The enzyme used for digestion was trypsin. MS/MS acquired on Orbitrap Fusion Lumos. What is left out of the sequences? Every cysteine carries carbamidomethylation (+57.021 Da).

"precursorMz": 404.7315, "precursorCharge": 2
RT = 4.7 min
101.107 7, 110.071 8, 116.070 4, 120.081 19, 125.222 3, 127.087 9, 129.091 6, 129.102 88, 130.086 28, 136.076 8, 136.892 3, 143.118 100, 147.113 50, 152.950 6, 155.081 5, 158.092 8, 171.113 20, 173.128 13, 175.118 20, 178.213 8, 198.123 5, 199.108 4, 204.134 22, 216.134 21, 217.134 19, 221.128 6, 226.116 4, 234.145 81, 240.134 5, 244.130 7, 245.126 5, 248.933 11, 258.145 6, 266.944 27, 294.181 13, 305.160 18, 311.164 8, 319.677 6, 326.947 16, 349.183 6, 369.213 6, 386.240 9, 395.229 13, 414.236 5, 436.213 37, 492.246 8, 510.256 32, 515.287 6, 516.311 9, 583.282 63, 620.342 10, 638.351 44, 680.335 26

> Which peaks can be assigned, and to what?
147.113 is y(1)+ +K; 294.181 is y(2)+ +F; 395.229 is y(3)+ +T; 510.256 is y(4)+ +D; 638.351 is y(5)+ +K; 319.677 is y(5)++; 171.113 is b(2)+ +GI; 414.236 is b(4)+ +KD; 515.287 is b(5)+ +T; 258.145 is b(5)++; 129.102 is y(1)-H2O+; 130.086 is y(1)-NH3+; 492.246 is y(4)-H2O+; 620.342 is y(5)-H2O+; 311.164 is y(5)-NH3++; 199.108 is b(4)-NH3++; 143.118 is a(2)+; 386.240 is a(4)+; 101.107 is K immonium; 120.081 is F immonium

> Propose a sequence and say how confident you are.
GIKDTFK 98%